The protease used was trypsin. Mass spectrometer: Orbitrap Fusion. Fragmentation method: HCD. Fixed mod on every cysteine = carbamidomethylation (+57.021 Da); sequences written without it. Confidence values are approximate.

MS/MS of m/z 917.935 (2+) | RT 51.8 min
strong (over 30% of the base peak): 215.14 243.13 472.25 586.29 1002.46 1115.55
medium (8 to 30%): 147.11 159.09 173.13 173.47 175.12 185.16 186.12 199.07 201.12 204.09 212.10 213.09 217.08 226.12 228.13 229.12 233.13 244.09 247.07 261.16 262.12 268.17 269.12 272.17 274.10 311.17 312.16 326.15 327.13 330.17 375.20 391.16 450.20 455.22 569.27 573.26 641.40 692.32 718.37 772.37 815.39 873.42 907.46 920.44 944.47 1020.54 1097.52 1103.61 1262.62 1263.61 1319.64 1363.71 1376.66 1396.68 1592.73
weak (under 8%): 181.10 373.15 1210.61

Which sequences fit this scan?
1. IESEGGFIETWNPNNK (prob. 99%)

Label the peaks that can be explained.
y4+ = 472.25; a2+ = 215.14; b2+ = 243.13; y8+ = 1002.46; y9+ = 1115.55; y5+ = 586.29; y12+ = 1376.66; y7+ = 873.42; int ES = 217.08; y4-NH3+ = 455.22; y1+ = 147.11; int SEG = 274.10; b3+ = 330.17; y3+ = 375.20; y11+ = 1319.64; y6+ = 772.37; y2+ = 261.16; y14+ = 1592.73; int NP = 212.10; b3-H2O+ = 312.16; int GGF = 262.12; y5-NH3+ = 569.27; int NPN = 326.15; b8-H2O+ = 815.39; int EGG = 244.09; int ES-H2O = 199.07; y10+ = 1262.62; int EGGF = 391.16; Imm-W = 159.09

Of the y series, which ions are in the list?
y1, y2, y3, y4, y5, y6, y7, y8, y9, y10, y11, y12 and y14.